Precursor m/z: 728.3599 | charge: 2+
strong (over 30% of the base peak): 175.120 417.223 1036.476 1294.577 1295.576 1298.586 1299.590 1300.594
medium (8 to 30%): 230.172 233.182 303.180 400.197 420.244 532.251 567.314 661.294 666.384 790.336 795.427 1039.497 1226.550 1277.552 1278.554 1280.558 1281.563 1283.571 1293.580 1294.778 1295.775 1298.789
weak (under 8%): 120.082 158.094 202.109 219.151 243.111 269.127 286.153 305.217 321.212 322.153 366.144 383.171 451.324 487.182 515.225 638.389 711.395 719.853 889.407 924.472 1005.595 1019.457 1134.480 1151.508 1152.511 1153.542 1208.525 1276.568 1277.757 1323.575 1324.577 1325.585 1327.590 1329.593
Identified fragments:
- 120.082: immonium F
- 158.094: y1-NH3
- 175.120: y1
- 243.111: internal-NQ
- 286.153: y2-NH3
- 303.180: y2
- 305.217: cleaved tag
- 400.197: y3-NH3
- 417.223: y3
- 420.244: b1
- 487.182: internal-EDNQ
- 515.225: y4-NH3
- 532.251: y4
- 567.314: b2
- 638.389: a3
- 661.294: y5
- 666.384: b3
- 719.853: precursor-NH3++
- 790.336: y6
- 795.427: b4
- 889.407: y7
- 924.472: b5
- 1019.457: y8-NH3
- 1036.476: y8
- 1039.497: b6
- 1153.542: b7
Possible sequences:
1. (+304.21)-DFVEEDNQR	0.99
Calculated mass: 1454.6962 Da
Cleavages seen: 8 of 8
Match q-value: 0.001
Taxon: Mus musculus
Stretches of unproven order: none

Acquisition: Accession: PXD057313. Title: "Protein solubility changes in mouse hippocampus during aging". The origin of the sample is Mus musculus. Sample conditions: run type: fraction series; material: hippocampus; fraction: 13. The proteins were cleaved with trypsin. Fragmentation: HCD; instrument: Orbitrap Exploris 480.